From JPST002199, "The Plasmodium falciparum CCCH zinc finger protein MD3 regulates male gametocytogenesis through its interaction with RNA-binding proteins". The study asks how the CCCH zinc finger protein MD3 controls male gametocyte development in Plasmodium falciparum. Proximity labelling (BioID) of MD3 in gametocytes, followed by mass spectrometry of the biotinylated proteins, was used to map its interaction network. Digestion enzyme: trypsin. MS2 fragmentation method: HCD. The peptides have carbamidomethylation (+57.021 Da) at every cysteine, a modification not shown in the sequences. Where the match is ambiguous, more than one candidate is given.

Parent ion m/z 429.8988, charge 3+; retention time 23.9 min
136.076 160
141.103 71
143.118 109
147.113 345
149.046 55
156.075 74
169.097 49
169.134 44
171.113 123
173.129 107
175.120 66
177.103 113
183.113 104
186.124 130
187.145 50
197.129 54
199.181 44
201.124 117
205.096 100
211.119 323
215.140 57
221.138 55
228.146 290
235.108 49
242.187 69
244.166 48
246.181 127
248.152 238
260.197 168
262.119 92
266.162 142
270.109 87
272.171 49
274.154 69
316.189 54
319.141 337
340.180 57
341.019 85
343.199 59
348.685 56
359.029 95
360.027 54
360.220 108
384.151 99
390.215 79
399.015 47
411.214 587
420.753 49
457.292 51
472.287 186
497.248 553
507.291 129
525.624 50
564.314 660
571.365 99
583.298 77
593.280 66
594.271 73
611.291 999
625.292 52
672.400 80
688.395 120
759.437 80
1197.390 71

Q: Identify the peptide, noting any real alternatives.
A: ARPGDNIGFNVK
How sure: almost certain

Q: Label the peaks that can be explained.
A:
* 143.118 = int. IG-CO
* 147.113 = y1
* 171.113 = int. IG
* 177.103 = int. GF-CO
* 205.096 = int. GF
* 211.119 = b2-NH3
* 228.146 = b2
* 246.181 = y2
* 262.119 = int. FN
* 270.109 = int. PGD
* 319.141 = int. GFN
* 343.199 = y3-NH3
* 384.151 = int. PGDN
* 497.248 = b5
* 507.291 = y4
* 564.314 = y5
* 583.298 = a6
* 593.280 = b6-H2O
* 611.291 = b6

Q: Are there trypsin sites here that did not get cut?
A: No.

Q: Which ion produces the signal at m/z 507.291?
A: The ion observed at m/z 507.291 is y4. It represents the last 4 residues (FNVK), charge 1+.

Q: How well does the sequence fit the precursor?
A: The deviation from the calculated m/z of 429.8983 is +1.1 ppm.